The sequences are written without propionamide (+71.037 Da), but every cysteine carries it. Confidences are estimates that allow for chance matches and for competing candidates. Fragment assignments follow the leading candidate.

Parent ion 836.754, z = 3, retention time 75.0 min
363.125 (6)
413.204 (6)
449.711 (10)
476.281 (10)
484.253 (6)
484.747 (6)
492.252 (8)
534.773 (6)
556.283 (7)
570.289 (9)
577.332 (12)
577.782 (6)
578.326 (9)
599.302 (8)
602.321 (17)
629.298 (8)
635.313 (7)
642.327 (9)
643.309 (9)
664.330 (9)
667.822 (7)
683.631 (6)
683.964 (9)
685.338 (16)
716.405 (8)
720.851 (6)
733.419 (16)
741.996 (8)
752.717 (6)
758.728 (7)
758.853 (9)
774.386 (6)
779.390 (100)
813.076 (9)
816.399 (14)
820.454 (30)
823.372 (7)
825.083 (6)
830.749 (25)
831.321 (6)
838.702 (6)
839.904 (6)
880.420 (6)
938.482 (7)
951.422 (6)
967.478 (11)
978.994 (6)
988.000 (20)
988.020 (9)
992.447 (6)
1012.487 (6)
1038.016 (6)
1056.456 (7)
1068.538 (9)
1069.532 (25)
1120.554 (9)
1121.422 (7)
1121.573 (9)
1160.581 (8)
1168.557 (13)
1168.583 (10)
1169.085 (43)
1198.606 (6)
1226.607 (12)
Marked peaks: y4 at 476.281 | y5 at 577.332 | y7 at 733.419 | y8 at 820.454 | y9 at 967.478 | y9²⁺ at 484.253 | y10 at 1068.538 | y10²⁺ at 534.773 | y11²⁺ at 570.289 | y12 at 1226.607 | y19²⁺ at 988.000 | y20²⁺ at 1069.532 | y22²⁺ at 1168.583 | y22³⁺ at 779.390 | y23³⁺ at 813.076 | b13²⁺ at 685.338 | b14²⁺ at 720.851 | y7-NH3 at 716.405 | y11-H2O at 1121.573 | y19-H2O²⁺ at 978.994 | precursor-H2O³⁺ at 830.749
Call: ATPTYGDLNHLVSATM[Oxidation]SGVTTSLR, very likely, 90%
Modifications: oxidation on M16 | Share of listed intensity explained: 49% | Bond coverage: 12 of 23 | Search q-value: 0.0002 | Taxon: Homo sapiens | Peptide ends: one end was not made by the enzyme | Order taken from the database: P3-T4, G6-V12, G18-V19, T21-R24

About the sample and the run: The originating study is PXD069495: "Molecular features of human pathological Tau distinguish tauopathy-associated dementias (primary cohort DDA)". The material is from Homo sapiens. The protease here was trypsin. MS used: timsTOF Pro.